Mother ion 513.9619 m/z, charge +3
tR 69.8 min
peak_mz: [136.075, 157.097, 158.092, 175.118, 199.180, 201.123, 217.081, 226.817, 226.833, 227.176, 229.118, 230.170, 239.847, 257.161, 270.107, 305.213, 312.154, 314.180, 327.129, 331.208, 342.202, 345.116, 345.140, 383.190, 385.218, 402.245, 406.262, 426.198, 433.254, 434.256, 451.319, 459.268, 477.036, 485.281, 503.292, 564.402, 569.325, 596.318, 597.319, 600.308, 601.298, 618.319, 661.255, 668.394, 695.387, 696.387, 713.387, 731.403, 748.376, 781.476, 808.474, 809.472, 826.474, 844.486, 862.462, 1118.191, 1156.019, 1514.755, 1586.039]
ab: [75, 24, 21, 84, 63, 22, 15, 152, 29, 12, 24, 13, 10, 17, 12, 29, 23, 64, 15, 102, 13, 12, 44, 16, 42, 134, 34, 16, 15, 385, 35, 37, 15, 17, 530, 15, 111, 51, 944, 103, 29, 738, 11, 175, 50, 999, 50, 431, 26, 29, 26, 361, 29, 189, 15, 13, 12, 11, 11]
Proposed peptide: [+304.2071]-EYVLIDTAGVR - 0.99
Mods: a TMTpro tag on the N-terminus | Chemical formula: C63[13C]7H115N15[15N]2O21 | Share of listed intensity explained: 90% | Bond coverage: 9 of 10 | Precursor neutral mass: 1538.864 Da | Order taken from the database: G9-V10
Matched peaks: 136.08 (Imm-Y); 157.10 (GV internal); 158.09 (y1-NH3); 175.12 (y1); 199.18 (LI-CO internal); 201.12 (ID-CO internal); 217.08 (DT internal); 227.18 (LI internal); 229.12 (ID internal); 257.16 (y2-NH3); 305.21 (cleaved tag); 314.18 (y3-NH3); 331.21 (y3); 342.20 (LID internal); 345.14 (DTAG internal); 385.22 (y4-NH3); 402.25 (y4); 406.26 (a1); 434.26 (b1); 485.28 (y5-H2O); 503.29 (y5); 569.33 (a2); 597.32 (b2); 600.31 (y6-H2O); 601.30 (y6-NH3); 618.32 (y6); 668.39 (a3); 696.39 (b3); 713.39 (y7-H2O); 731.40 (y7); 781.48 (a4); 809.47 (b4); 826.47 (y8-H2O); 844.49 (y8)

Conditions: The digesting enzyme was trypsin. The peptides were measured on Orbitrap Fusion Lumos.